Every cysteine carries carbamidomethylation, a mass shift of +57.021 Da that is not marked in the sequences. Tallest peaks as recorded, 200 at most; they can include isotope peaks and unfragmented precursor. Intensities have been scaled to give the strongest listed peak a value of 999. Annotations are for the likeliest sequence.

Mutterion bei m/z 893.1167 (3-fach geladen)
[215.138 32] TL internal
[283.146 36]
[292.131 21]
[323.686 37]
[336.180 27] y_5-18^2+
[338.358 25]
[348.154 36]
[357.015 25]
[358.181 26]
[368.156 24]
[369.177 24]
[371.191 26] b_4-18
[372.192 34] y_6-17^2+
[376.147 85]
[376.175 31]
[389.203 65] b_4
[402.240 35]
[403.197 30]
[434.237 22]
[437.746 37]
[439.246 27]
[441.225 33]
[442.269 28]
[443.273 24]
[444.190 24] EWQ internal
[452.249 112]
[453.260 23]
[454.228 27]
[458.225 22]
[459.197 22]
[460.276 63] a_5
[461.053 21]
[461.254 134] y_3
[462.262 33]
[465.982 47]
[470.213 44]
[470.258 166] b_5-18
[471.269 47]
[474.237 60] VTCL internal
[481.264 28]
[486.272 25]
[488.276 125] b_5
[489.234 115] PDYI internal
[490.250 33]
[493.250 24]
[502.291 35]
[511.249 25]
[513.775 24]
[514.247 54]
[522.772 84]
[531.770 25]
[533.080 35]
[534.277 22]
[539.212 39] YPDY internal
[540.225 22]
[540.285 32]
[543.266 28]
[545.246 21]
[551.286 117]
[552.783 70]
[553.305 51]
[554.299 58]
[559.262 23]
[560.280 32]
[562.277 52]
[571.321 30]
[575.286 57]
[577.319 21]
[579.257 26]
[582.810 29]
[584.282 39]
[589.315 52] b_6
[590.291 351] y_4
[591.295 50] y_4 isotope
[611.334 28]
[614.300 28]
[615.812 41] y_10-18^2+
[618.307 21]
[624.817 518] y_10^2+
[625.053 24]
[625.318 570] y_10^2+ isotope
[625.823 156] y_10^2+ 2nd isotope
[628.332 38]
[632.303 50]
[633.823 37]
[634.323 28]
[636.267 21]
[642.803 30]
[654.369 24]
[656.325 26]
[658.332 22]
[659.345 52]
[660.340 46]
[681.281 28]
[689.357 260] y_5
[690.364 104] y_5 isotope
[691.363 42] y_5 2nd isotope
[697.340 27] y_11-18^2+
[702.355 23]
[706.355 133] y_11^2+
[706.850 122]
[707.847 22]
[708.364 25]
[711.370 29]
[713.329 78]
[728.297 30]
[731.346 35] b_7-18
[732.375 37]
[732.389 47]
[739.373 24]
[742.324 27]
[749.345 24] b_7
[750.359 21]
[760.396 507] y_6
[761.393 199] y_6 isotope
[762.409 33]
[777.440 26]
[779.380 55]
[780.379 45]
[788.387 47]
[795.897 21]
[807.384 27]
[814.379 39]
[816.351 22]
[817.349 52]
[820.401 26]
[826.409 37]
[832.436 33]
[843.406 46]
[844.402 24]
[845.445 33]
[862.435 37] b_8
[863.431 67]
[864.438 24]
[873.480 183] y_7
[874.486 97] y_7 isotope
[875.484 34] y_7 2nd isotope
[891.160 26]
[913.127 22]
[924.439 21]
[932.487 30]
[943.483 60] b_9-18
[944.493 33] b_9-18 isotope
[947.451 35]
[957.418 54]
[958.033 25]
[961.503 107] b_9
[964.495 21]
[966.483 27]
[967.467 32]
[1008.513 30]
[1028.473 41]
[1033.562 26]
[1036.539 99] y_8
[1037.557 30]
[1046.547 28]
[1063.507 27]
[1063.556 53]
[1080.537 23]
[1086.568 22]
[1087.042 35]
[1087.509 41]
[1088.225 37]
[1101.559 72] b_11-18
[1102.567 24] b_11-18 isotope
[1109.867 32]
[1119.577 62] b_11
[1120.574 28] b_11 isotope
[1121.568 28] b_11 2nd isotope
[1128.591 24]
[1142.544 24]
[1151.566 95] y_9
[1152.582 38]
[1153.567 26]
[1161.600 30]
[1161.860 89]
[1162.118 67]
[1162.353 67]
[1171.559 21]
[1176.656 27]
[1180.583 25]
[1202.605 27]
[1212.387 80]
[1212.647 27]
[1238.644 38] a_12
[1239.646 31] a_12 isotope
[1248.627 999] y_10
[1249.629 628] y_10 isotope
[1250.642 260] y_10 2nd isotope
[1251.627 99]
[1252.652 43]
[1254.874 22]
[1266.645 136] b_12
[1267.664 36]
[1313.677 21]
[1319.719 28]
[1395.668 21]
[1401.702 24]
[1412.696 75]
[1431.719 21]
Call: STLSVTCLVTGFYPDYIAVEWQK 99%
Formula: C124H185N27O37S
Theoretical neutral mass: 2676.3145 Da
Precursor mass error: +5.1 ppm
Bond coverage: 16 of 22
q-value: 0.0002
Precursor neutral mass: 2676.328 Da
Residues whose order the peaks leave open: S1-S4, T10-G11, W21-K23

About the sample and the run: Sample: Ovis aries. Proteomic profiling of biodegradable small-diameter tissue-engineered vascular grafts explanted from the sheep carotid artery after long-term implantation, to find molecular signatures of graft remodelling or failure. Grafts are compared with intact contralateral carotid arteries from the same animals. Digested with trypsin. Recorded on timsTOF Pro.